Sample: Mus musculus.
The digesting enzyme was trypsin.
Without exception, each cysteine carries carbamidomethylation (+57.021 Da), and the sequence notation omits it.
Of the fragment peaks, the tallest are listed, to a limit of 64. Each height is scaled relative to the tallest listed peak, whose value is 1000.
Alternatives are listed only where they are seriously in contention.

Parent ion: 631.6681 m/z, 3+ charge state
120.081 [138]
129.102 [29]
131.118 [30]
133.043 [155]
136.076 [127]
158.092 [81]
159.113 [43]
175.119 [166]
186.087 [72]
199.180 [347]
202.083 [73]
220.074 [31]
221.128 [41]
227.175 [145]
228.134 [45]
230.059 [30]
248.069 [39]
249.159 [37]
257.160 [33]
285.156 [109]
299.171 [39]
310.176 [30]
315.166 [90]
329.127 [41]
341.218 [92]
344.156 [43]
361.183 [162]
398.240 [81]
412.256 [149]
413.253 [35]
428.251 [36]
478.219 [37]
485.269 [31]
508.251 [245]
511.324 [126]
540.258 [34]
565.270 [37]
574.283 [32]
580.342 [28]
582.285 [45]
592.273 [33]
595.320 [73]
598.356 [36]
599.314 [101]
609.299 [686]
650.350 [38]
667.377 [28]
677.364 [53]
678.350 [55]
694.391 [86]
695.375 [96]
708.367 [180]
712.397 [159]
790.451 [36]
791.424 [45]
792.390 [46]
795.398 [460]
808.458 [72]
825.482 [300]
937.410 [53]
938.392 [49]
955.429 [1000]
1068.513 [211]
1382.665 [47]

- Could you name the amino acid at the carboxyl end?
  It is arginine (R).

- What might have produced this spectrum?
  LINAVSNIICSVTFGER
Probability: 99%
Other contenders: none found

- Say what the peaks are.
  955.429 y8, 609.299 y5, 795.398 y7, 199.180 a2, 825.482 b8, 508.251 y4, 1068.513 y9, 708.367 y6, 175.119 y1, 361.183 y3, 712.397 b7, 133.043 immonium C(cam), 412.256 b4, 227.175 b2, 120.081 immonium F, 511.324 b5, 285.156 int NAV, 695.375 b7-NH3, 341.218 b3, 315.166 int SNI, 694.391 b7-H2O, 398.240 int INAV, 158.092 y1-NH3, 202.083 int SN, 186.087 int NA, 808.458 b8-NH3, 1382.665 y12, 228.134 int IN, 344.156 y3-NH3, 248.069 int CS, 299.171 int INA, 478.219 y8^2, 428.251 int SNII, 598.356 b6, 592.273 y5-NH3, 220.074 int CS-CO, 230.059 int CS-H2O, 580.342 b6-H2O

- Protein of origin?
  Cytochrome P450 2J5 (Cyp2j5, O54749), residues 184 to 200.

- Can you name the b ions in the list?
  b2, b3, b4, b5, b6, b7 and b8.

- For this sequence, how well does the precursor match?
  Compared with the calculated m/z (631.6681), the error amounts to -0.1 ppm.